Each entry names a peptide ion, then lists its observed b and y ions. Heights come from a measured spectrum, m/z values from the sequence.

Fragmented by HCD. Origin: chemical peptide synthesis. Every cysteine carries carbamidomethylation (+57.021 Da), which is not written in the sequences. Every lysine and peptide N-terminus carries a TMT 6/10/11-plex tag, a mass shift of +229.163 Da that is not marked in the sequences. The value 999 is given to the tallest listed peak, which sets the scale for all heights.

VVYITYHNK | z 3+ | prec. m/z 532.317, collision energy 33
> 968.565  110 b6
> 891.489  60 y5
> 805.502  310 b5
> 790.441  80 y4
> 704.454  240 b4
> 633.856  30 y8++
> 627.378  400 y3
> 610.337  80 b8++
> 591.370  390 b3
> 584.322  20 y7++
> 553.316  90 b7++
> 502.790  20 y6++
> 490.319  999 y2
> 446.248  90 y5++
> 428.307  170 b2
> 395.724  180 y4++
> 376.276  280 y1
> 329.239  80 b1
> 314.192  779 y3++

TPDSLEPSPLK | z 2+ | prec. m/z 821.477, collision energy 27
> 1311.736  200 y10
> 1266.678  30 b10
> 1099.656  240 y8
> 1056.541  60 b8
> 1012.624  20 y7
> 899.540  90 y6
> 872.456  430 b6
> 770.497  799 y5
> 743.414  150 b5
> 673.445  50 y4
> 656.372  170 y10++
> 630.330  80 b4
> 586.413  310 y3
> 543.298  659 b3
> 489.360  10 y2
> 385.752  10 y5++
> 376.276  350 y1
> 331.218  999 b1

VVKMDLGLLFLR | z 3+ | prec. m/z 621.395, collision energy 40
> 1533.939  30 y11
> 1434.870  40 y10
> 1314.822  30 b8
> 1201.738  50 b7
> 1077.613  170 y9
> 946.572  140 y8
> 831.545  849 y7
> 787.991  70 b10++
> 767.473  230 y11++
> 718.461  270 y6
> 717.939  120 y10++
> 714.457  340 b9++
> 657.915  959 b8++
> 601.373  999 b7++
> 572.862  120 b6++
> 548.355  70 y4
> 516.320  939 b5++
> 458.806  90 b4++
> 435.271  70 y3
> 428.307  110 b2
> 393.286  150 b3++
> 329.239  420 b1
> 288.203  90 y2
> 175.119  849 y1

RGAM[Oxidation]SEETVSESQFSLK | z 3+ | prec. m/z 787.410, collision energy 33
> 1509.705  10 b12
> 1422.673  20 b11
> 1354.742  20 y10
> 1293.631  20 b10
> 1253.694  20 y9
> 1206.599  40 b9
> 1154.625  180 y8
> 1107.530  50 b8
> 1067.593  100 y7
> 1006.482  40 b7
> 938.551  280 y6
> 936.436  30 b15++
> 892.920  40 b14++
> 877.440  20 b6
> 851.519  180 y5
> 819.386  170 b13++
> 755.356  170 b12++
> 748.397  10 b5
> 723.460  769 y4
> 711.840  200 b11++
> 647.319  150 b10++
> 603.803  190 b9++
> 576.392  999 y3
> 554.269  300 b8++
> 514.330  10 b3
> 503.745  170 b7++
> 489.360  420 y2
> 439.224  60 b6++
> 386.271  40 b1
> 376.276  699 y1
> 331.186  10 b4++

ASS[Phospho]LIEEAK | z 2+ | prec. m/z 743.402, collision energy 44
> 931.566  80 y6
> 818.482  160 y5
> 705.398  350 y4
> 576.355  330 y3
> 447.313  609 y2
> 388.239  440 b2
> 376.276  799 y1
> 301.207  999 b1

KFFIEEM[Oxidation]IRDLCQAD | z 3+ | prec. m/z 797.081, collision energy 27
> 1093.081  714 b13++
> 1029.052  500 b12++
> 949.036  571 b11++
> 892.495  428 b10++
> 877.383  357 y7
> 834.981  214 b9++
> 756.930  357 b8++
> 700.388  500 b7++
> 626.871  785 b6++
> 587.428  214 b1
> 562.349  999 b5++
> 497.828  999 b4++
> 493.171  285 y4
> 441.286  999 b3++
> 367.752  285 b2++
> 333.140  285 y3
> 294.218  357 b1++
> 205.082  856 y2
> 134.045  357 y1

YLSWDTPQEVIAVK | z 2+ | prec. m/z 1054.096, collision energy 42
> 1448.726  10 b10
> 1349.657  40 b9
> 1220.615  20 b8
> 1213.735  10 y9
> 1112.688  60 y8
> 995.504  190 b6
> 894.456  559 b5
> 887.576  30 y6
> 779.429  70 b4
> 758.534  70 y5
> 659.465  190 y4
> 593.350  430 b3
> 546.381  400 y3
> 506.318  509 b2
> 475.344  330 y2
> 393.234  999 b1
> 376.276  669 y1

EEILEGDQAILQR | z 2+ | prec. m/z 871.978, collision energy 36
> 1440.778  59 b11
> 1384.743  264 y12
> 1327.694  176 b10
> 1255.700  264 y11
> 1214.610  411 b9
> 1143.573  353 b8
> 1142.616  382 y10
> 1029.532  294 y9
> 1015.515  617 b7
> 900.490  588 y8
> 843.466  558 y7
> 728.441  999 y6
> 714.424  500 b4
> 601.339  588 b3
> 529.346  59 y4
> 488.255  852 b2
> 450.747  29 y8++
> 422.237  59 y7++
> 416.262  147 y3
> 359.213  382 b1
> 303.178  118 y2
> 175.119  441 y1

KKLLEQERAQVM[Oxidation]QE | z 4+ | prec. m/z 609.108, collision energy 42
> 956.601  87 b10++
> 892.572  76 b9++
> 857.053  43 b8++
> 779.003  163 b7++
> 714.481  109 b6++
> 671.093  217 b11+++
> 650.452  174 b5++
> 638.070  999 b10+++
> 595.384  250 b9+++
> 587.428  54 b1
> 585.931  98 b4++
> 571.705  402 b8+++
> 529.389  87 b3++
> 519.671  185 b7+++
> 476.657  109 b6+++
> 472.847  98 b2++
> 433.970  163 b5+++
> 390.956  152 b4+++
> 353.262  76 b3+++
> 315.567  76 b2+++
> 294.218  87 b1++
> 276.119  33 y2
> 148.060  348 y1

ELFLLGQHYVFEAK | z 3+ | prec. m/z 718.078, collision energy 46
> 1122.615  10 y7
> 1030.613  160 b7
> 985.556  60 y6
> 902.555  240 b6
> 845.533  280 b5
> 822.492  120 y5
> 732.449  859 b4
> 723.424  240 y4
> 619.365  999 b3
> 584.340  20 b8++
> 576.355  150 y3
> 472.297  549 b2
> 447.313  300 y2
> 376.276  280 y1
> 359.213  360 b1